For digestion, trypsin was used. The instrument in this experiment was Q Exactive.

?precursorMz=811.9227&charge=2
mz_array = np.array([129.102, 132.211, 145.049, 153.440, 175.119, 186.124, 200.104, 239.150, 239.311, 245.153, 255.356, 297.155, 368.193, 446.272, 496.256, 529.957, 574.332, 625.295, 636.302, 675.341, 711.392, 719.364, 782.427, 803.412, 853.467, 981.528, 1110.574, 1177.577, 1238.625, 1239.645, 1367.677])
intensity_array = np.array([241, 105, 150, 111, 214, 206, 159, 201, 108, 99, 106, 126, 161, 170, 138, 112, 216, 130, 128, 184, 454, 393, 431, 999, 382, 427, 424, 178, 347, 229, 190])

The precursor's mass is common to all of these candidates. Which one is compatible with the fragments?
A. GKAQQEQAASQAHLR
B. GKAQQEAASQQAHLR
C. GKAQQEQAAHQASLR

Answer: C

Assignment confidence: 99%
Matched peaks: 175.119 -> y1 | 446.272 -> y4 | 574.332 -> y5 | 711.392 -> y6 | 782.427 -> y7 | 853.467 -> y8 | 981.528 -> y9 | 1110.574 -> y10 | 1238.625 -> y11 | 719.364 -> y13++ | 186.124 -> b2 | 1177.577 -> b11 | 675.341 -> y12-NH3++ | 239.150 -> b3-H2O | 368.193 -> b4-NH3 | 496.256 -> b5-NH3 | 625.295 -> b6-NH3 | 803.412 -> parent-NH3++ | 200.104 -> internal-AQ